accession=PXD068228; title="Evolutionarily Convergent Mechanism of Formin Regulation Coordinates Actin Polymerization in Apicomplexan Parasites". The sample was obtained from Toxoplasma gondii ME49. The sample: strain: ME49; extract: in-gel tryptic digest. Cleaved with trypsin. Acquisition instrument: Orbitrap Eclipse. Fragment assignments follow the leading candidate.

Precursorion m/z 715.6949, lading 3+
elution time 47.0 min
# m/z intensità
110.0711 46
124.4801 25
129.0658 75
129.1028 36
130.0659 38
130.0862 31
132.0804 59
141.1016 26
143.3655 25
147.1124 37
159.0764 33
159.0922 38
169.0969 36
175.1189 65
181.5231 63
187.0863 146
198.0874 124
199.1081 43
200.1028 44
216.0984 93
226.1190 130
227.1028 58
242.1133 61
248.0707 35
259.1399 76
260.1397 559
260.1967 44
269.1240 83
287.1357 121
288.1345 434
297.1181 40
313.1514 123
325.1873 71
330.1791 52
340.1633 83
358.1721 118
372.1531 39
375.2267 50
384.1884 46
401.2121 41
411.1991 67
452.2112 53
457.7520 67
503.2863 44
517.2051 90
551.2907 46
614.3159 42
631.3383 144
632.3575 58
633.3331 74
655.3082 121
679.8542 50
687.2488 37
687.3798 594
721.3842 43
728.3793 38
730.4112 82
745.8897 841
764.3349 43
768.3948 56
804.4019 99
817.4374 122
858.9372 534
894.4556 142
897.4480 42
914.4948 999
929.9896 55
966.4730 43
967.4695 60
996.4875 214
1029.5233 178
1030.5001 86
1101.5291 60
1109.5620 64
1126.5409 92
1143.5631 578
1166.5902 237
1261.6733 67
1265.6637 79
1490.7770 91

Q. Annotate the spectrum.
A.
175.1189: y1 +R
687.3798: y6
996.4875: y9 +HGD
1109.5620: y10 +L
1166.5902: y11 +G
1265.6637: y12 +V
633.3331: y12++
1490.7770: y14 +PQ
745.8897: y14++
858.9372: y16++ +PE
894.4556: y17++ +A
159.0764: b2 +AS
216.0984: b3 +G
287.1357: b4 +A
358.1721: b5 +A
655.3082: b8 +APE
198.0874: b3-H2O
269.1240: b4-H2O
340.1633: b5-H2O
411.1991: b6-H2O
259.1399: a4
330.1791: a5
129.0658: internal-GA
141.1016: internal-AP-CO
169.0969: internal-AP
199.1081: internal-PE-CO
200.1028: internal-GAA
226.1190: internal-PQ
227.1028: internal-PE
325.1873: internal-PQV
452.2112: internal-PEPQ
110.0711: immonium H

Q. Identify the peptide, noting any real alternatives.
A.
* ASGAAAPEPQVGLHGDPSLSQR (prob. 99%)

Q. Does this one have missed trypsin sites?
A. Zero.